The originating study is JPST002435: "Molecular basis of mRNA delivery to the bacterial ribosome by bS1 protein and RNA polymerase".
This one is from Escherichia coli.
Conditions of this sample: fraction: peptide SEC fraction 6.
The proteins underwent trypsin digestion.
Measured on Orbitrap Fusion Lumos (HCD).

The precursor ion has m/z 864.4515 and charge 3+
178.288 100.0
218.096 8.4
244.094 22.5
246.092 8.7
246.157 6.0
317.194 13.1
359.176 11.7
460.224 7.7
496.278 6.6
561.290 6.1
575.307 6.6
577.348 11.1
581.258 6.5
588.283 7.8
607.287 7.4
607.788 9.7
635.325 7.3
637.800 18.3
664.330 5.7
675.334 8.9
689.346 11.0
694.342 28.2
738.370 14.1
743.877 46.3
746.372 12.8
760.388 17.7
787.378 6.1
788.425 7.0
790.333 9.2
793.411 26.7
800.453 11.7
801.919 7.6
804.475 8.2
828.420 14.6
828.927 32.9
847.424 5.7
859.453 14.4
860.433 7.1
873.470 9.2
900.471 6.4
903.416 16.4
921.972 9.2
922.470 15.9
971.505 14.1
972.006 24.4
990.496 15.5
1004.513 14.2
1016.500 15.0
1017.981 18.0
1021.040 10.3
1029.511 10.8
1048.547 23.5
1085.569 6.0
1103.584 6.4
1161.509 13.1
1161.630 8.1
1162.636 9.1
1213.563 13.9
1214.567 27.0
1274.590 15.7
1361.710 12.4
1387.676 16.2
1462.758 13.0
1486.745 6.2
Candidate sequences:
- DM(+15.99)ALEDVLIITGE(+14.02)LDENLFLAAR [0.85]
Molecular formula: C114H187N27O39S
Theoretical neutral mass: 2590.3200 Da
Precursor mass error: +4.9 ppm
Bonds covered: 11 of 22
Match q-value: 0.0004
Protein: Large ribosomal subunit protein uL4 (rplD, P60725)
Measured neutral mass: 2590.333 Da
Order not fixed by the main ion series: D1-V7, G12-E13, D15-E16, N17-L18, F19-L20, A22-R23
Peak labels: {"246.157": "y2", "317.194": "y3", "577.348": "y5", "804.475": "y7", "1048.547": "y9", "1161.630": "y10", "1361.710": "y12", "1462.758": "y13", "788.425": "y14++", "790.333": "b7", "903.416": "b8", "1016.500": "b9", "1162.636": "y10 iso1"}